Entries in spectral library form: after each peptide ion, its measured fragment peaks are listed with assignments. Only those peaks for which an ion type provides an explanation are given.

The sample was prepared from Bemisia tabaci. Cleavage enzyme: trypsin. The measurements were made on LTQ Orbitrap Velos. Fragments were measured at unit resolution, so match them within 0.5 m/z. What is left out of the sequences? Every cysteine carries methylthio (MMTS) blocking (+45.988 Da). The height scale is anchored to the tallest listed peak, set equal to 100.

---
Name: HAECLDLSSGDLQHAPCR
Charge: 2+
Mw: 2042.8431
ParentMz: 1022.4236
mass_to_charge: [492.20,600.25,629.25,697.28,715.23,716.26,757.30,800.34,810.38,828.28,829.37,870.33,871.35,915.33,918.50,953.89,985.31,1013.51,1042.31,1043.29,1129.33,1130.30,1156.27,1174.27,1175.28,1216.35,1217.37,1287.35,1329.45,1330.43,1415.39,1416.37,1444.44,1445.44,1552.43,1553.44,1557.48,1623.44,1624.43,1706.45,1707.52,1835.50,1836.50]
int: [33,11,41,22,70,29,20,10,9,49,14,93,42,27,51,36,15,71,30,18,55,27,9,56,34,89,50,14,100,55,28,18,28,25,31,18,10,57,44,25,21,16,13]
assignment: ["y4","b5","y5","b6-18","b6","b6 isotope","y6","a7","b7-18","b7","b7 isotope","y7","y7 isotope","b8","y16^2+","y17^2+","y8","prec-18^2+","y9","y9 isotope","y10","y10 isotope","b11-18","b11","b11 isotope","y11","y11 isotope","b12","y12","y12 isotope","b13","b13 isotope","y13","y13 isotope","b14","b14 isotope","y14","b15","b15 isotope","y15","y15 isotope","y16","y16 isotope"]
Estimated confidence: 99%